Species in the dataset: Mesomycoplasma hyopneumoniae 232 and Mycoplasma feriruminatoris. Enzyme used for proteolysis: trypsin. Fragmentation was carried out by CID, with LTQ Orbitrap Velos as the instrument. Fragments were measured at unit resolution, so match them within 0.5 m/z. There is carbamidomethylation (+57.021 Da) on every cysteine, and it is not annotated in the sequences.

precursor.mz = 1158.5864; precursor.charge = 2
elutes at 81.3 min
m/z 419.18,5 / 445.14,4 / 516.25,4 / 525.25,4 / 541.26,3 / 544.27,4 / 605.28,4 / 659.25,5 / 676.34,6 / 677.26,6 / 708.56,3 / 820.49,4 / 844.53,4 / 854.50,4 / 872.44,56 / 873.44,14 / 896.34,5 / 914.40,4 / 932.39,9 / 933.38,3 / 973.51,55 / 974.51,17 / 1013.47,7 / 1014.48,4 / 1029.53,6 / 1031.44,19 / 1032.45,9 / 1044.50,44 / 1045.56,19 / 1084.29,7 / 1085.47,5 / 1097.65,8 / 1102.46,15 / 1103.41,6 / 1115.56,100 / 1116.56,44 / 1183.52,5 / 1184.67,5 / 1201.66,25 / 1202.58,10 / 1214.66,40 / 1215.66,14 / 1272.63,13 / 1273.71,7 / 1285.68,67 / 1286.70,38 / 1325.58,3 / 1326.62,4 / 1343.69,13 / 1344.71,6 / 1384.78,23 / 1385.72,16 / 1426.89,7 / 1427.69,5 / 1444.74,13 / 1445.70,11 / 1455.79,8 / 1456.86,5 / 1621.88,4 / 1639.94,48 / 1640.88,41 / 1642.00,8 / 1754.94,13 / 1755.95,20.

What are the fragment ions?
m/z 1115.56: y11
m/z 1285.68: y13
m/z 872.44: y8
m/z 973.51: y9
m/z 1639.94: y17
m/z 1116.56: y11 13C
m/z 1044.50: y10
m/z 1214.66: y12
m/z 1286.70: y13 13C
m/z 1201.66: b12
m/z 1384.78: y14
m/z 1045.56: y10 13C
m/z 1031.44: b10
m/z 974.51: y9 13C
m/z 1385.72: y14 13C
m/z 1102.46: b11
m/z 873.44: y8 13C
m/z 1215.66: y12 13C
m/z 1444.74: b15
m/z 1754.94: y18
m/z 1272.63: b13
m/z 1343.69: b14
m/z 1445.70: b15 13C
m/z 1202.58: b12 13C
m/z 1032.45: b10 13C
m/z 932.39: b9
m/z 1097.65: y11-18
m/z 1455.79: y15
m/z 1013.47: b10-18
m/z 1273.71: b13 13C
m/z 677.26: b6
m/z 1103.41: b11 13C
m/z 1029.53: y21^2+
m/z 676.34: y6
m/z 1344.71: b14 13C
m/z 1183.52: b12-18
m/z 1456.86: y15 13C
m/z 1184.67: b12-18 13C
m/z 659.25: b6-18
m/z 445.14: b4-18
m/z 1326.62: b14-17
m/z 854.50: y8-18
m/z 544.27: b5-18
m/z 820.49: y17^2+
m/z 914.40: b9-18
m/z 1621.88: y17-18
m/z 605.28: y5
m/z 1325.58: b14-18
m/z 933.38: b9 13C

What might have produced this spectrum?
EEFGVDPSAVAVAATPVATEEVK (prob. 99%)

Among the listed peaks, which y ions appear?
y5, y6, y8, y9, y10, y11, y12, y13, y14, y15, y17, y18 and y21.

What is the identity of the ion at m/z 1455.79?
Peak m/z 1455.79 -> y15: the last 15 residues (AVAVAATPVATEEVK), charge 1+.